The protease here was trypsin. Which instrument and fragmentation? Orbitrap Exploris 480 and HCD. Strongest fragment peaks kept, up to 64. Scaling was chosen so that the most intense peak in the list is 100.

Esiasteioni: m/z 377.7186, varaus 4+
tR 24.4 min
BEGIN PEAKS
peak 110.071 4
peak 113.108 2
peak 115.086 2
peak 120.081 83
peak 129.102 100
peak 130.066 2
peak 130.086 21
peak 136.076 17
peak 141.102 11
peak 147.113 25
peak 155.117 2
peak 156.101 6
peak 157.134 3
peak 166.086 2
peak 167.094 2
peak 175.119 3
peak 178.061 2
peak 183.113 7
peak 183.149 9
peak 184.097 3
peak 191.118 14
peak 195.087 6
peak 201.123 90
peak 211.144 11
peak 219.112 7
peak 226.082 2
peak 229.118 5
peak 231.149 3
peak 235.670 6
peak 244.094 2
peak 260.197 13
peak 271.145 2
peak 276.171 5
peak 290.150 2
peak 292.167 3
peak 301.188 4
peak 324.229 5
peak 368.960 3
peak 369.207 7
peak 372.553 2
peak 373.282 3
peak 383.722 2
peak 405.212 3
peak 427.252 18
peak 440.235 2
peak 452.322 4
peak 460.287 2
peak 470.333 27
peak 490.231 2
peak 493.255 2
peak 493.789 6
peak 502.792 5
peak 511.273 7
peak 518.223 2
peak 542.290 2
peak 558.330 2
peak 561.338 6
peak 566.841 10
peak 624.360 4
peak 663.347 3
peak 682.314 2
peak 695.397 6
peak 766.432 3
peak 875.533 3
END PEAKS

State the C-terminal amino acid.
That is lysine (K).

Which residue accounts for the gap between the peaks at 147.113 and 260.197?
Subtraction gives 113.084, which matches the residue mass of leucine or isoleucine (L/I) (113.084).

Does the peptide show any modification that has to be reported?
Negative.

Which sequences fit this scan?
DLFKENYKPLLK
Estimated confidence: almost certain

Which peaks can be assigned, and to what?
120.08,F immonium
129.10,y1-18
130.09,y1-17
136.08,Y immonium
147.11,y1
183.15,internal-PL-28
201.12,a2
211.14,internal-PL
226.08,internal-EN-18
229.12,b2
235.67,y4(2+)
244.09,internal-EN
260.20,y2
276.17,internal-FK
292.17,internal-YK
324.23,internal-PLL
373.28,y3
405.21,internal-FKE
427.25,y10(3+)
452.32,y4-18
470.33,y4
493.79,y8-18(2+)
502.79,y8(2+)
558.33,y9-17(2+)
566.84,y9(2+)
875.53,y7

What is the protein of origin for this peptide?
LINE-1 retrotransposable element ORF2 protein (O00370), residues 779 to 790.

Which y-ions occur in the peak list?
y1, y2, y3, y4, y7, y8, y9 and y10.

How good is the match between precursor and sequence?
Against the calculated m/z of 377.7184, the error is +0.4 ppm.

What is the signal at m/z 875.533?
The signal at m/z 875.533 is annotated y7: the last 7 residues (NYKPLLK), charge 1+.